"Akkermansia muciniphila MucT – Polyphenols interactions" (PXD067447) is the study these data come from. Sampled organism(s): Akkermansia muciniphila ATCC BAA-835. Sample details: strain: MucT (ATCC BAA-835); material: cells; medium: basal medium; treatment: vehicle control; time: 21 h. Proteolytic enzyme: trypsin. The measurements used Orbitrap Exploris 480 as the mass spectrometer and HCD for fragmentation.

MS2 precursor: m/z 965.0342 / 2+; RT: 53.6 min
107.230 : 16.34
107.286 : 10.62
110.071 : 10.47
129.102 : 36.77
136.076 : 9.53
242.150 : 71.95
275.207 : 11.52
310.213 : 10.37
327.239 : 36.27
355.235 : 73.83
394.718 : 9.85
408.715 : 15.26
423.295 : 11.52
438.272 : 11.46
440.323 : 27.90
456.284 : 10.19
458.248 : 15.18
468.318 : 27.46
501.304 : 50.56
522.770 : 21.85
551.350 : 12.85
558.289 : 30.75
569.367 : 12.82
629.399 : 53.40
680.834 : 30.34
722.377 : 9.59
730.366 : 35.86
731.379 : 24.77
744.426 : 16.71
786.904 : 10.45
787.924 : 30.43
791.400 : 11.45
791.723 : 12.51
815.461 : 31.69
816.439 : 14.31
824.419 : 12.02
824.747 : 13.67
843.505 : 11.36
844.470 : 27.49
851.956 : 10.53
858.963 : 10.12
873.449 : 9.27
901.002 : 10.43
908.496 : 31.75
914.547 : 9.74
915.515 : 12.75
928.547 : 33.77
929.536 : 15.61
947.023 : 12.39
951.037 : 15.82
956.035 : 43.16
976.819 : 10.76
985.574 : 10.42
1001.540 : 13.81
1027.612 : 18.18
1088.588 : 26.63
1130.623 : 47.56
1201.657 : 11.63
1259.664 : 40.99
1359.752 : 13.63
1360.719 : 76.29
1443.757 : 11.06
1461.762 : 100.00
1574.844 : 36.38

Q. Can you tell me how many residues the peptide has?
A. 18 amino acid residues.

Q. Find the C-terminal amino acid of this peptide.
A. That is lysine (K).

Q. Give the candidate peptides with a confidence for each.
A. AGLLLTTECVIADKPEKK
Confidence in the match: probable
Other candidates: none

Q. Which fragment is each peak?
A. y1-H2O (129.102), b3 (242.150), y2 (275.207), a4 (327.239), b4 (355.235), a5 (440.323), b5 (468.318), y4 (501.304), b6-H2O (551.350), b6 (569.367), y5 (629.399), y13-H2O^2+ (722.377), y13^2+ (731.379), y6 (744.426), y14^2+ (787.924), y7 (815.461), y15^2+ (844.470), y16^2+ (901.002), y8 (928.547), p-H2O^2+ (956.035), b10 (1001.540), y9 (1027.612), y10 (1130.623), y11 (1259.664), y12 (1360.719), y13-H2O (1443.757), y13 (1461.762), y14 (1574.844)

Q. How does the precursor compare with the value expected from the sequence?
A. Theoretical m/z 965.0399; mass error -5.9 ppm.